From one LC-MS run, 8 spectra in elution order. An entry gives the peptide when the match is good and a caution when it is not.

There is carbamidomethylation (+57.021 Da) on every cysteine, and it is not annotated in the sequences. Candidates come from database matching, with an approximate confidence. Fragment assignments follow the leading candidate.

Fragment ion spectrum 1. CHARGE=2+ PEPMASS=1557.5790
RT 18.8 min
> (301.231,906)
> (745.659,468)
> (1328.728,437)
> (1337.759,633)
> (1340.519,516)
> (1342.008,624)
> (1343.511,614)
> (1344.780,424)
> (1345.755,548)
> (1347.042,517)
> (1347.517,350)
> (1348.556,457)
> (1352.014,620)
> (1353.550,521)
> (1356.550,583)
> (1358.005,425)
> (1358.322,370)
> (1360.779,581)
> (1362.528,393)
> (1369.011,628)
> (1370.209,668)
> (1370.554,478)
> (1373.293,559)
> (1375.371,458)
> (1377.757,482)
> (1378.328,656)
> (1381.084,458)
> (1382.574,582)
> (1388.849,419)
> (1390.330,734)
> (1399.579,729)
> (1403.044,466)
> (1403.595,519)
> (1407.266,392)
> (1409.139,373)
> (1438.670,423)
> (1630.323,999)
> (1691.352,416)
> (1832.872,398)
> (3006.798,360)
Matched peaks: nothing assigned
Best candidate: unassigned
Precursor neutral mass: 3113.143 Da

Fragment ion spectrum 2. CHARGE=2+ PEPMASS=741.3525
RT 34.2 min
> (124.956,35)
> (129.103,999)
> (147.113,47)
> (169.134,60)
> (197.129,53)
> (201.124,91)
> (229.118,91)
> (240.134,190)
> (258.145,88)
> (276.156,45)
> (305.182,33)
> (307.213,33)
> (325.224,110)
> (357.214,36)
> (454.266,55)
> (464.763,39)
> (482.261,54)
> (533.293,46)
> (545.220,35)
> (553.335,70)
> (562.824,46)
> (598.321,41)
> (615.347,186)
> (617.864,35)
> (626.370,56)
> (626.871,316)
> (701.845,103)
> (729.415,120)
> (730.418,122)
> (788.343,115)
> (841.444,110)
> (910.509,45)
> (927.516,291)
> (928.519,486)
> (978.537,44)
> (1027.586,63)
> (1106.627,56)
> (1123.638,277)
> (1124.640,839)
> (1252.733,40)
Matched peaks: nothing assigned
Best candidate: unidentified
Precursor neutral mass: 1480.690 Da

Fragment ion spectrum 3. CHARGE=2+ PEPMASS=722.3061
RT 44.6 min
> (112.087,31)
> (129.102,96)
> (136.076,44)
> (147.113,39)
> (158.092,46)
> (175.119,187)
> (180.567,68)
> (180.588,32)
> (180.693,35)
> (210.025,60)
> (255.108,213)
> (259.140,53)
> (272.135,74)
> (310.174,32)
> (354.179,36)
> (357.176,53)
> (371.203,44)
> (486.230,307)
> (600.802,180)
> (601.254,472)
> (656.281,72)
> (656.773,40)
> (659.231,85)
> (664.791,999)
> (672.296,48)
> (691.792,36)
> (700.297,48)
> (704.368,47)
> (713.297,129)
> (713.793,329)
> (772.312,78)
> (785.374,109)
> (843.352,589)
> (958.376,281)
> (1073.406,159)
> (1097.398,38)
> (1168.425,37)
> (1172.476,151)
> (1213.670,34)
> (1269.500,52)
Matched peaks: nothing assigned
Best candidate: none found
Precursor neutral mass: 1442.598 Da

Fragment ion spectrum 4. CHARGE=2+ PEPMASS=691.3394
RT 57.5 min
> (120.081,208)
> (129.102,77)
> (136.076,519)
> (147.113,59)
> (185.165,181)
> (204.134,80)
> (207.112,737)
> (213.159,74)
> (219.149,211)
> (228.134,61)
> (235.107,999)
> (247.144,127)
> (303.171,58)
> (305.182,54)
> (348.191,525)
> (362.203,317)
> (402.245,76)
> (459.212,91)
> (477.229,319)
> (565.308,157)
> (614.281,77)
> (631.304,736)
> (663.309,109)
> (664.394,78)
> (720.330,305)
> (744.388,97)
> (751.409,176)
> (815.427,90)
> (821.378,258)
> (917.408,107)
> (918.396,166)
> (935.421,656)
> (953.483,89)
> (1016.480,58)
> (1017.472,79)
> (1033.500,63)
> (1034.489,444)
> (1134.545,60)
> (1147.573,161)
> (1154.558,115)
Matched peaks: nothing assigned
Best candidate: not identified
Precursor neutral mass: 1380.664 Da
Several fragments fit a peptide of similar m/z: VFTSMAIPGSENK [z=2] - 147.113 (y1) | 247.144 (b2) | 348.191 (b3) | 477.229 (y4) | 631.304 (y6) | 744.388 (y7) | 815.427 (y8) | 1033.500 (y10) | 1134.545 (y11)

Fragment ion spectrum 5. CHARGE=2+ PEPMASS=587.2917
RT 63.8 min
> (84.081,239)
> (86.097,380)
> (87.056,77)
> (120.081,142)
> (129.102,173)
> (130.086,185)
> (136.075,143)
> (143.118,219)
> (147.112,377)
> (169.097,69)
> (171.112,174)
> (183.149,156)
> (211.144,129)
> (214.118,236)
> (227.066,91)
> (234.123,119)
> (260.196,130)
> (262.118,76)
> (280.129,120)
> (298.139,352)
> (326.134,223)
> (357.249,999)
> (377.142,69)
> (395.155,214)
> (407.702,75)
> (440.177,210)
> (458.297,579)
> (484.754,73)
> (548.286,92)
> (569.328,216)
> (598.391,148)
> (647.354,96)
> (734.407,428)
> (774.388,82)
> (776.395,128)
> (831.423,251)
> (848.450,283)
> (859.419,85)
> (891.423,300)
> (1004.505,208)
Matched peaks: nothing assigned
Best candidate: none found
Precursor neutral mass: 1172.569 Da

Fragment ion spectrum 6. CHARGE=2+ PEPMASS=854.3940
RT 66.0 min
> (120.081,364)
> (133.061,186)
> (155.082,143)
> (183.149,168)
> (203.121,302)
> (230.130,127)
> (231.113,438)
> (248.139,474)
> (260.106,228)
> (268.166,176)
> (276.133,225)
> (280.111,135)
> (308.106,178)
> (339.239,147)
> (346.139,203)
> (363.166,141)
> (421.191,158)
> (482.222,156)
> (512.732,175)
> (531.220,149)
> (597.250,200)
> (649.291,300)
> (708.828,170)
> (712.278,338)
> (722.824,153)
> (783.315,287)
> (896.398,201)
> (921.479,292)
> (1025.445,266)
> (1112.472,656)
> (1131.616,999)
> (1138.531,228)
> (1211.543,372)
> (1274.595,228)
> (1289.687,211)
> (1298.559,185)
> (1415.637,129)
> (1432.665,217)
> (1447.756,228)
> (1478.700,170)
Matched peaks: 248.139 (a2) | 120.081 (imm(F)) | 1025.445 (b11-NH3) | 1274.595 (y12) | 1138.531 (b12-NH3) | 276.133 (b2) | 1432.665 (y14) | 346.139 (b3-NH3) | 133.061 (y1) | 1298.559 (b13-NH3) | 512.732 (b11-H2O 2+) | 421.191 (int(ICF)) | 722.824 (b14-H2O 2+) | 531.220 (b6-NH3) | 363.166 (b3) | 1415.637 (y14-NH3)
Best candidate: QFSAGGVNSHGICFLN (confidence 0.75)
Precursor neutral mass: 1706.773 Da

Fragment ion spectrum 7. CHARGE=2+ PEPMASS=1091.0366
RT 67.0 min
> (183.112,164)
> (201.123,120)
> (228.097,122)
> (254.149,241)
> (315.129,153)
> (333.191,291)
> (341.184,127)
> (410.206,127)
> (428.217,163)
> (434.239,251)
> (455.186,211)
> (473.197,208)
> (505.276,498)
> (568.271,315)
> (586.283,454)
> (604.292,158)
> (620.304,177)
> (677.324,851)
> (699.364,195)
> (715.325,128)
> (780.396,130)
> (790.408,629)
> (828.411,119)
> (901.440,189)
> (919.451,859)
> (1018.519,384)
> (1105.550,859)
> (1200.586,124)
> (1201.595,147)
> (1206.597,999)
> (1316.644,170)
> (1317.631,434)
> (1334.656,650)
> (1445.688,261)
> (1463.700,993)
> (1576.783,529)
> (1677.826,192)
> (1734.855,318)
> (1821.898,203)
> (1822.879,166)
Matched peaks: nothing assigned
Best candidate: no confident match
Precursor neutral mass: 2180.059 Da

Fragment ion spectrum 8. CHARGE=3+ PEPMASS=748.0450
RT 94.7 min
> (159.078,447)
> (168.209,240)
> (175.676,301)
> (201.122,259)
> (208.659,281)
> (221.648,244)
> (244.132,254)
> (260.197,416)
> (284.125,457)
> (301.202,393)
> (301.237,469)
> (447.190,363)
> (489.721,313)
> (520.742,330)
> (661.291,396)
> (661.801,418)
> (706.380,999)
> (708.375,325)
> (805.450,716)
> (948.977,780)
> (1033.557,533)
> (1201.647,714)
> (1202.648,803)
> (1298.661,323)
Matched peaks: nothing assigned
Best candidate: no peptide assigned
Precursor neutral mass: 2241.113 Da

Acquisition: Taxon: Segatella baroniae B14. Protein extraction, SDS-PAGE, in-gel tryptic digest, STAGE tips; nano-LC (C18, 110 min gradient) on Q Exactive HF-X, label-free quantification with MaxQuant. Conditions of this sample: strain: B14; material: cells; medium: M2-B. Digestion protease: trypsin. Fragmentation was done with HCD.